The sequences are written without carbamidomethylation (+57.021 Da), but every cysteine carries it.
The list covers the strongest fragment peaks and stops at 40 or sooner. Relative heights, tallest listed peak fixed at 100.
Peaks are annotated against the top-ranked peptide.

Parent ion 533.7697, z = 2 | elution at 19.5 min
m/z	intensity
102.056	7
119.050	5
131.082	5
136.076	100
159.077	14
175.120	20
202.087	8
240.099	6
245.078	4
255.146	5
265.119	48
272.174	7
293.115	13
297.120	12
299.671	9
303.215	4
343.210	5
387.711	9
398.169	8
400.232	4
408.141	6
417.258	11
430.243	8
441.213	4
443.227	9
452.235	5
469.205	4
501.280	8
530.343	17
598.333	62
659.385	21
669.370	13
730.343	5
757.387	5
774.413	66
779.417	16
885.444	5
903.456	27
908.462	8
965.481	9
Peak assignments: 175.120 = y1 +R, 272.174 = y2 +P, 343.210 = y3 +A, 430.243 = y4 +S, 501.280 = y5 +A, 598.333 = y6 +P, 299.671 = y6²⁺, 669.370 = y7 +A, 908.462 = y9 +E[Dehydrated]Q, 965.481 = y10 +G, 159.077 = b2 +TG, 398.169 = b4 +E[Dehydrated]Q, 469.205 = b5 +A, 255.146 = y2-NH3, 779.417 = y8-H2O, 131.082 = a2, 441.213 = a5, 297.120 = int. GE[Dehydrated]Q
Candidates:
1. TGE[Dehydrated]QAPASAPR, 0.70

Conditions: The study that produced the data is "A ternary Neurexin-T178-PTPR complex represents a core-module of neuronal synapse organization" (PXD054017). The study covers Mus musculus and Rattus norvegicus. The enzyme used for digestion was trypsin. Ion dissociation was performed by HCD.